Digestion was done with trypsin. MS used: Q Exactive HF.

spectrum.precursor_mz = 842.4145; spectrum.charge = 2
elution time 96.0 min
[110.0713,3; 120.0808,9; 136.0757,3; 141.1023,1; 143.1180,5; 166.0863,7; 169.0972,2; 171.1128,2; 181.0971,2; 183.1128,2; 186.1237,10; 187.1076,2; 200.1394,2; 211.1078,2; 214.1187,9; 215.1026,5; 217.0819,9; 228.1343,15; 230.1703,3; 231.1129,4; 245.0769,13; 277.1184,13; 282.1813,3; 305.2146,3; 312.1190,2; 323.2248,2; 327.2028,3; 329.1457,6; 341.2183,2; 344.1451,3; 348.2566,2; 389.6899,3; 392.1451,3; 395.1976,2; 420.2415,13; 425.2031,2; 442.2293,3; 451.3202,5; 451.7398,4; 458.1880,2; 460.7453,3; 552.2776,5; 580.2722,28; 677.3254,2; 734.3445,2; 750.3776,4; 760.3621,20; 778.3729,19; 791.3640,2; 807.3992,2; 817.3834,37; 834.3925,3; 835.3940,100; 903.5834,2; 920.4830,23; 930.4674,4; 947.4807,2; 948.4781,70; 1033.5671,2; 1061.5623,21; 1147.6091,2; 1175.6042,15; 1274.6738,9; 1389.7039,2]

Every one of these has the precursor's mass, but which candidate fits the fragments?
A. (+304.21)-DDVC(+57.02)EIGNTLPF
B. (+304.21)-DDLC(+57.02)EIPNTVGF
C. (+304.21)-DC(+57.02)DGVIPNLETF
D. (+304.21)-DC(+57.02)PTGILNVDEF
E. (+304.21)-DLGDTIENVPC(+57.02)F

D, (+304.21)-DC(+57.02)PTGILNVDEF. The number of matched b and y ions is 2 for A, 2 for B, 3 for C, 11 for D and 2 for E.

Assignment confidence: 99%
Fragment assignments: 120.08 imm F; 143.12 int GI-28; 166.09 y(1); 171.11 int GI; 186.12 int NV-28; 187.11 int VD-28; 200.14 int LN-28; 214.12 int NV; 215.10 int VD; 217.08 int DE-28; 228.13 int LN; 245.08 int DE; 277.12 y(2)-18; 305.21 cleaved tag; 327.20 int LNV; 329.15 int NVD; 341.22 int ILN; 344.15 int VDE; 392.15 y(3)-18; 420.24 b(1); 442.23 int LNVD; 458.19 int NVDE; 552.28 a(2); 580.27 b(2); 677.33 b(3); 750.38 a(4); 760.36 b(4)-18; 778.37 b(4); 807.40 a(5); 817.38 b(5)-18; 835.39 b(5); 920.48 a(6); 930.47 b(6)-18; 948.48 b(6); 1033.57 a(7); 1061.56 b(7); 1147.61 a(8); 1175.60 b(8); 1274.67 b(9); 1389.70 b(10)